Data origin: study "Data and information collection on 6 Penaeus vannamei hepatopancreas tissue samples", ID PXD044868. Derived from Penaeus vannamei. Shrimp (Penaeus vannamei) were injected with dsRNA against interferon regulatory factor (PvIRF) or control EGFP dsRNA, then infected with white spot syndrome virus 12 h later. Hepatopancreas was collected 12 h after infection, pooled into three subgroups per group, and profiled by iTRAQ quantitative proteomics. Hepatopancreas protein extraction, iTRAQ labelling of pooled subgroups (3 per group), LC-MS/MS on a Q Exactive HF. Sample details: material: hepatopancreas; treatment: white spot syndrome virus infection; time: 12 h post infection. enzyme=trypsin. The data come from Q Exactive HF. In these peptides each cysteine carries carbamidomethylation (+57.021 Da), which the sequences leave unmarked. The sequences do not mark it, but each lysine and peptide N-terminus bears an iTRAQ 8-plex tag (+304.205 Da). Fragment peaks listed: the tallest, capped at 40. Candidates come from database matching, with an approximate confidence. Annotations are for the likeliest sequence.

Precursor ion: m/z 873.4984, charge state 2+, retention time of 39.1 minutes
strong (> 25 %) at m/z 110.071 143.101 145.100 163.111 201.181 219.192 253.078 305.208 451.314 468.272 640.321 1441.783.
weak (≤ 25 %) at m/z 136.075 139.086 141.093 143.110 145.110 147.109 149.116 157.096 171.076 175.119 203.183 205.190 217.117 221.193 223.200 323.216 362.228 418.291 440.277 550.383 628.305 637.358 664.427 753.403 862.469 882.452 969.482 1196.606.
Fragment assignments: 136.075 -> immonium Y; 305.208 -> tag ion; 440.277 -> a1; 451.314 -> y1; 468.272 -> b1; 550.383 -> y2; 640.321 -> b3; 664.427 -> y3; 753.403 -> b4; 882.452 -> b5; 969.482 -> b6; 1196.606 -> b8
Best candidate: YGDIESINVK (99%)
Elemental formula: C64[13C]14H128N18[15N]2O24 | Precursor error: +0.1 ppm | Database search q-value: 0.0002 | Neutral mass: 1744.982 Da | Order not shown by the fragments: G2-D3